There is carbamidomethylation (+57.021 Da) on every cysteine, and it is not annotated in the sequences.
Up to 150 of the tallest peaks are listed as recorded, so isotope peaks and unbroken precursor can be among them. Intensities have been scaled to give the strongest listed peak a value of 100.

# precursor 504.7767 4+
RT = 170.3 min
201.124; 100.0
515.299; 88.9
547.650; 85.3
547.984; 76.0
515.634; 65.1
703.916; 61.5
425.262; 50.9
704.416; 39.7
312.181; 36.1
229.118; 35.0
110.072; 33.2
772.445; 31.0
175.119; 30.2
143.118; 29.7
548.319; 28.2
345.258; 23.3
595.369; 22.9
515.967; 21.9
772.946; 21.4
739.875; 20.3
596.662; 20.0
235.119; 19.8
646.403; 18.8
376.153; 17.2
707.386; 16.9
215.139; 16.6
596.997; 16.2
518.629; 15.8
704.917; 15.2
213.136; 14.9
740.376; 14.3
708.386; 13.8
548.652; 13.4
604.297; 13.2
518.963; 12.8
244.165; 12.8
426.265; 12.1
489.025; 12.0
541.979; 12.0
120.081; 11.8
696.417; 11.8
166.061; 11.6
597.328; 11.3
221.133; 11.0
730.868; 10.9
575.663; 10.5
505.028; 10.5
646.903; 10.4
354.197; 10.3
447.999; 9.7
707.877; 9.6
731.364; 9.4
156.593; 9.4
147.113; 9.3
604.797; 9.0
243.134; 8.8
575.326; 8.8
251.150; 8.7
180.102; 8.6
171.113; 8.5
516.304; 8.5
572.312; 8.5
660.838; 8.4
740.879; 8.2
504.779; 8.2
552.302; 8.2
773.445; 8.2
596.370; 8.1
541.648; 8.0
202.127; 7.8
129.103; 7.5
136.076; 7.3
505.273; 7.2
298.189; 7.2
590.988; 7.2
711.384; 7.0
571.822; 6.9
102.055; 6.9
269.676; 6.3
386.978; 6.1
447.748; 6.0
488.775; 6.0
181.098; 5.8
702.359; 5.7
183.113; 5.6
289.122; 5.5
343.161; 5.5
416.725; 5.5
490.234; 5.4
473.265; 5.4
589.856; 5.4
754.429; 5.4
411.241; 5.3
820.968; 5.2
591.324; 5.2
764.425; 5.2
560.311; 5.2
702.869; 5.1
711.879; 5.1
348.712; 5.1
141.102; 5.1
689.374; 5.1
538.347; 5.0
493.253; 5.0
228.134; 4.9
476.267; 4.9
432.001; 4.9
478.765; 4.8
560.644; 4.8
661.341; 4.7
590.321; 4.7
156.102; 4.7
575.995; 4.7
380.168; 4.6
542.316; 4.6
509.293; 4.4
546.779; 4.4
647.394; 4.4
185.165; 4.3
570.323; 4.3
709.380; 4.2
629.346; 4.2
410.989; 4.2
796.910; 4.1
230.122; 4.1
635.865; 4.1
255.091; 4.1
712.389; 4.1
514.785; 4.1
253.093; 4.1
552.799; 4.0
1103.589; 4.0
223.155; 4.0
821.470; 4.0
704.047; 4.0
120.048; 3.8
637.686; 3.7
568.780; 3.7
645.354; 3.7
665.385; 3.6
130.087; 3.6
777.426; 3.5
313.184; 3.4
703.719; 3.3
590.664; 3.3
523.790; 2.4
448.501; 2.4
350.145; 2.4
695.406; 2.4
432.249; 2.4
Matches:
* DLM(ox)PHDLARAALTGLLHR (0.99)
Molecular formula: C87H146N28O25S | Theoretical neutral mass: 2015.0735 Da | Precursor mass error: +2.1 ppm | Backbone bonds with an ion: 14 of 17 | Source protein: Trifunctional enzyme subunit beta, mitochondrial (HADHB, P55084) | Residues: 73-90 | Taxon: Homo sapiens
Fragment assignments: 110.07 -> imm(H) | 143.12 -> int(GL-CO) | 156.59 -> y2++ | 171.11 -> int(GL) | 175.12 -> y1 | 201.12 -> a2 | 202.13 -> a2 M+1 | 213.14 -> y3++ | 215.14 -> int(LT) | 223.16 -> int(LH-CO) | 229.12 -> b2 | 230.12 -> b2 M+1 | 235.12 -> int(PH) | 251.15 -> int(LH) | 253.09 -> int(HD) | 269.68 -> y4++ | 298.19 -> y5++ | 312.18 -> y2 | 313.18 -> y2 M+1 | 348.71 -> y6++ | 350.15 -> int(PHD) | 376.15 -> b3 | 410.99 -> y15++++ | 411.24 -> y15++++ M+1 | 425.26 -> y3 | 426.27 -> y3 M+1 | 447.75 -> y16++++ | 448.00 -> y16++++ M+1 | 488.78 -> precursor-CH4SO++++ | 489.03 -> precursor-CH4SO++++ M+1 | 504.78 -> precursor++++ | 505.03 -> precursor++++ M+1 | 515.30 -> y14+++ | 515.63 -> y14+++ M+1 | 515.97 -> y14+++ M+2 | 516.30 -> y14+++ M+3 | 538.35 -> y4 | 547.65 -> y15+++ | 547.98 -> y15+++ M+1 | 548.32 -> y15+++ M+2 | 548.65 -> y15+++ M+3 | 568.78 -> b10++ | 589.86 -> y11++ | 595.37 -> y5 | 596.37 -> y5 M+1 | 596.66 -> y16+++ | 597.00 -> y16+++ M+1 | 597.33 -> y16+++ M+2 | 604.30 -> b11++ | 604.80 -> b11++ M+1 | 646.40 -> y12++ | 646.90 -> y12++ M+1 | 660.84 -> b12++ | 661.34 -> b12++ M+1 | 695.41 -> y13-NH3++ | 696.42 -> y6 | 702.36 -> b13-H2O++ | 703.92 -> y13++ | 704.42 -> y13++ M+1 | 704.92 -> y13++ M+2 | 730.87 -> b14-H2O++ | 731.36 -> b14-H2O++ M+1 | 739.88 -> b14++ | 740.38 -> b14++ M+1 | 740.88 -> b14++ M+2 | 772.45 -> y14++ | 772.95 -> y14++ M+1 | 773.45 -> y14++ M+2 | 820.97 -> y15++ | 821.47 -> y15++ M+1

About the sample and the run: Biological source: Homo sapiens. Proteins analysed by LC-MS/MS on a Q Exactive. Experimental condition: method: Q Exactive, LC-MS/MS. Proteins were proteolysed with trypsin. The fragmentation method was HCD.